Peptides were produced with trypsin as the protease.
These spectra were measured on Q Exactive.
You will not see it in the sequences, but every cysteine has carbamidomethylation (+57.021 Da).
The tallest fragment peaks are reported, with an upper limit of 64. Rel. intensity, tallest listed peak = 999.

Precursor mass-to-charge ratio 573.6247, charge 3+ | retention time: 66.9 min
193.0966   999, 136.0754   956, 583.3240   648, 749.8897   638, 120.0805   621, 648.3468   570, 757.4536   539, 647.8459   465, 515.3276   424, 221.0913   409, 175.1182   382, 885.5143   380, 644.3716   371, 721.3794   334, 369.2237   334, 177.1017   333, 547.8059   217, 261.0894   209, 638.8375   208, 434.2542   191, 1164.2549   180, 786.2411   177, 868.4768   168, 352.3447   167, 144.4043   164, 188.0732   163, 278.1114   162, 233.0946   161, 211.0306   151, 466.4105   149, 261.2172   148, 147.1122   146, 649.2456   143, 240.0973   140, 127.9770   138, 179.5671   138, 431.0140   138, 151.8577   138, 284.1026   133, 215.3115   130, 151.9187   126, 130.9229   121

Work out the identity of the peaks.
- 120.0805: imm F
- 136.0754: imm Y
- 175.1182: y1
- 193.0966: a2
- 221.0913: b2
- 278.1114: b3
- 369.2237: y3
- 547.8059: y9^2
- 583.3240: y10^2
- 638.8375: y11-H2O^2
- 647.8459: y11^2
- 648.3468: y11^2 M+1
- 721.3794: y12^2
- 749.8897: y13^2

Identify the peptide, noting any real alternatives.
GYGFEAAQEQLRPPR, 0.99

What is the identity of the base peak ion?
m/z 193.0966, ion a2, the first 2 residues (GY), charge 1+, minus CO.